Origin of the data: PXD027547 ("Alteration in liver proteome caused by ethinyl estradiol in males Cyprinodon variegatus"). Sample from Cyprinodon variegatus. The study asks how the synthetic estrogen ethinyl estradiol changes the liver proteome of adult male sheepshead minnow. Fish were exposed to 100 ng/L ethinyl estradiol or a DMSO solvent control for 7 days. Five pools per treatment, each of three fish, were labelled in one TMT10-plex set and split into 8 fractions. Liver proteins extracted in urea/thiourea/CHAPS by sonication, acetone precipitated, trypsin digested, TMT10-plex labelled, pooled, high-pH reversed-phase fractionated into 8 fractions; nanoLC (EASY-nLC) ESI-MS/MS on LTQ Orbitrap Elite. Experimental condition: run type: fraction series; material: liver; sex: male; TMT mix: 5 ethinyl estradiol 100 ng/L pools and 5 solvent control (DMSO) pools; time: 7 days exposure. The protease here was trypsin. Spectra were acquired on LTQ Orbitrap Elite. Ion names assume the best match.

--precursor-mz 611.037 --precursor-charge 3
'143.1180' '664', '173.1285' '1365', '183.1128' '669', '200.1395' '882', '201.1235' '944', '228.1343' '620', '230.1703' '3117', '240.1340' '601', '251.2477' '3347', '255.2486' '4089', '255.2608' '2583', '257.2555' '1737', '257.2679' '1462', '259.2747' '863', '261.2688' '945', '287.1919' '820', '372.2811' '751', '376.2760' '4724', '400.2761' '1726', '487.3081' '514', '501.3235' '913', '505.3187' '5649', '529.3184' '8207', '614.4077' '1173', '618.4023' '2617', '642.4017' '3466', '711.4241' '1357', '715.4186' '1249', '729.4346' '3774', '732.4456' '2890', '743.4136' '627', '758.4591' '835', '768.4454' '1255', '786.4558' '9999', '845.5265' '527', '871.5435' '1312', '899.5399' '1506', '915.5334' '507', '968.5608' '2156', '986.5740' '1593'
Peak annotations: y1 +K(+229.16) = 376.28, y2 +E = 505.32, y3 +L = 618.40, y4 +N = 732.45, y5 +L = 845.53, b1 +(+229.16)-G = 287.19, b2 +I = 400.28, b3 +E = 529.32, b4 +I = 642.40, b5 +S = 729.43, b6 +G = 786.46, b7 +I = 899.54, b8 +S = 986.57, y2-H2O = 487.31, y4-NH3 = 715.42, y6-NH3 = 915.53, b5-H2O = 711.42, b6-H2O = 768.45, b8-H2O = 968.56, a2 = 372.28, a3 = 501.32, a4 = 614.41, a6 = 758.46, a7 = 871.54, internal-IS-CO = 173.13, internal-IS-H2O = 183.11, internal-LN-CO = 200.14, internal-IS = 201.12, internal-LN = 228.13, cleaved tag = 230.17
Peptide: (+229.16)-GIEISGISLNLEK(+229.16) (high, 99%)
Mods: a TMT 6/10/11-plex tag on the N-terminus and a TMT 6/10/11-plex tag on K13
Matched intensity: 80%
Cleavages seen: 12 of 12
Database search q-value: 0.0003
Order taken from the database: none